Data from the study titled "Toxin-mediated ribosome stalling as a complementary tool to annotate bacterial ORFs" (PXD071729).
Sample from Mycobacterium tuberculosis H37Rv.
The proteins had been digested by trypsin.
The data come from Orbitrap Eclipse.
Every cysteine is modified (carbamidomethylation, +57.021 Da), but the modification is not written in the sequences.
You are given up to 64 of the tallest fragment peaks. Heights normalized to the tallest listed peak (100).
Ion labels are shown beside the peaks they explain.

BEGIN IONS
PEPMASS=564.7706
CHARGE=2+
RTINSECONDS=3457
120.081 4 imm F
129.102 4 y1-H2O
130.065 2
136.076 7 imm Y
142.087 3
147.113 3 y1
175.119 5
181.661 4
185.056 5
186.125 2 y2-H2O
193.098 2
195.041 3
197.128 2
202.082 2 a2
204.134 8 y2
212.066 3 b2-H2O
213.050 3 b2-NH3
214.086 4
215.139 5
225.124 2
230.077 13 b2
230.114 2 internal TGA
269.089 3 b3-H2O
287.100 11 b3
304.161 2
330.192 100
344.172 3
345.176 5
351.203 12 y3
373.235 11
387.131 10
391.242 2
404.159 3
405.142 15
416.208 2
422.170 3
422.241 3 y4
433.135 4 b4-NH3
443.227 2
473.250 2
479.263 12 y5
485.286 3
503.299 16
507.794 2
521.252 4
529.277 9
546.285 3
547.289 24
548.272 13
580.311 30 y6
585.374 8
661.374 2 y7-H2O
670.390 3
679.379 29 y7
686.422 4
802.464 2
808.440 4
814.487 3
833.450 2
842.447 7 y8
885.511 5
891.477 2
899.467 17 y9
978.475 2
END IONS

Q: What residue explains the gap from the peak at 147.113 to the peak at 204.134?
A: Gap of 57.021 observed, consistent with residue mass 57.021 for glycine (G).

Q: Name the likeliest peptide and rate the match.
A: DNGYVTGAFGK
Certainty: almost certain, 99%
Lower-ranked matches: none found

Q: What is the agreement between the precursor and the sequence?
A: We calculate m/z 564.7696, so the error is +1.7 ppm.

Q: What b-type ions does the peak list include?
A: b2 and b3.

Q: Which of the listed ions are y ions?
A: y1, y2, y3, y4, y5, y6, y7, y8 and y9.